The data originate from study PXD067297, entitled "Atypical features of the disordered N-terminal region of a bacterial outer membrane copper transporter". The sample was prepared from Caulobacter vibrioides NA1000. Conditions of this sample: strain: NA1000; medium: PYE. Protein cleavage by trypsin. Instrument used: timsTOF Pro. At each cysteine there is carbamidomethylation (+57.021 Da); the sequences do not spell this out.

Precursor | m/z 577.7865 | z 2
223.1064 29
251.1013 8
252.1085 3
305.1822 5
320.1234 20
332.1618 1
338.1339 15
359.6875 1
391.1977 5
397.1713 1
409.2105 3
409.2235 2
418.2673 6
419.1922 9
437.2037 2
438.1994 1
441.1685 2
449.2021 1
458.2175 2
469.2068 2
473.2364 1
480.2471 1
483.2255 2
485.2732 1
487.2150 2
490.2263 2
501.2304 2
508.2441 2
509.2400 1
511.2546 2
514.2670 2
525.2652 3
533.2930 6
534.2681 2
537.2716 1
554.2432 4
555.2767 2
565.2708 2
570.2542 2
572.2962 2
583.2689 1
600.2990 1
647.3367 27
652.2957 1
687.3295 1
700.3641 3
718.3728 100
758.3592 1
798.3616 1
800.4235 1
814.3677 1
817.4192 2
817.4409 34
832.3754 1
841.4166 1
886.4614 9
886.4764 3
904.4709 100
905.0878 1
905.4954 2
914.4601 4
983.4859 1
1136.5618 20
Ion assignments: 305.1822 (y3); 418.2673 (y4); 533.2930 (y5); 647.3367 (y6); 718.3728 (y7); 359.6875 (y7^2); 817.4409 (y8); 409.2235 (y8^2); 904.4709 (y9); 534.2681 (y10^2); 251.1013 (b2); 338.1339 (b3); 437.2037 (b4); 508.2441 (b5); 700.3641 (y7-18); 800.4235 (y8-17); 886.4614 (y9-18); 525.2652 (y10-18^2); 320.1234 (b3-18); 419.1922 (b4-18); 490.2263 (b5-18); 832.3754 (b8-18); 223.1064 (a2); 409.2105 (a4); 480.2471 (a5)
Top candidate: SYSVANDLSAK
ID confidence: 0.99
Formula: C49H79N13O19
Calculated monoisotopic mass: 1153.5615 Da
Mass error: -2.7 ppm
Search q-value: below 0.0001
Source protein: TonB-dependent receptor (CCNA_00858, A0A0H3C6P3)
Position in protein: 71-81
Species: Caulobacter vibrioides
Order not fixed by the main ion series: S9-K11